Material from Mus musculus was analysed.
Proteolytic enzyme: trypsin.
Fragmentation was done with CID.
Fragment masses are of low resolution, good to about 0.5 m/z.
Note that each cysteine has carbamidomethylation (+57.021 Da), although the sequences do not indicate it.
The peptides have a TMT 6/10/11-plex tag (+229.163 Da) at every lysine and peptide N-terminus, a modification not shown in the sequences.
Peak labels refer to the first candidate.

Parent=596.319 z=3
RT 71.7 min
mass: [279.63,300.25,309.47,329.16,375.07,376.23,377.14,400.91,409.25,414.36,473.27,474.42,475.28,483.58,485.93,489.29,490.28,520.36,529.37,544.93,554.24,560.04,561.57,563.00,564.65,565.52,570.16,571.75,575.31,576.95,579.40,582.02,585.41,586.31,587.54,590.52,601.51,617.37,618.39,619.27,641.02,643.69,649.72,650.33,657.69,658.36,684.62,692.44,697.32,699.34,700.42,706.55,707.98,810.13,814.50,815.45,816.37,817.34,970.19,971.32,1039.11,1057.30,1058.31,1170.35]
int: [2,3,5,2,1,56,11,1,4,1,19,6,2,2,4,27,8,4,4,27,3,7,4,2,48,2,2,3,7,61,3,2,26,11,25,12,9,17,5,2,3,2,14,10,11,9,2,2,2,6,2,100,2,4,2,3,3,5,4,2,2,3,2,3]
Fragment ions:
| m/z | ion |
|---|---|
| 376.23 | y1+ +K |
| 489.29 | y2+ +I |
| 617.37 | y3+ +Q |
| 817.34 | y5+ +SL |
| 409.25 | y5++ |
| 1057.30 | b7+ |
| 529.37 | b7++ |
| 1170.35 | b8+ +L |
| 649.72 | b9++ +Q |
| 706.55 | b10++ +I |
| 520.36 | b7-H2O++ |
| 576.95 | b8-H2O++ |
| 590.52 | precursor-H2O+++ |
| 377.14 | y1+ M+1 |
| 490.28 | y2+ M+1 |
| 618.39 | y3+ M+1 |
| 1058.31 | b7+ M+1 |
Possible peptides:
1. SNESYCSLQIK (99%)
Modified residues: only the fixed ones
Chemical formula: C71[13C]8H129N17[15N]2O25S
Share of listed intensity explained: 53%
Bonds covered: 5 of 10
Observed mass: 1785.935 Da
Order not shown by the fragments: S1-C6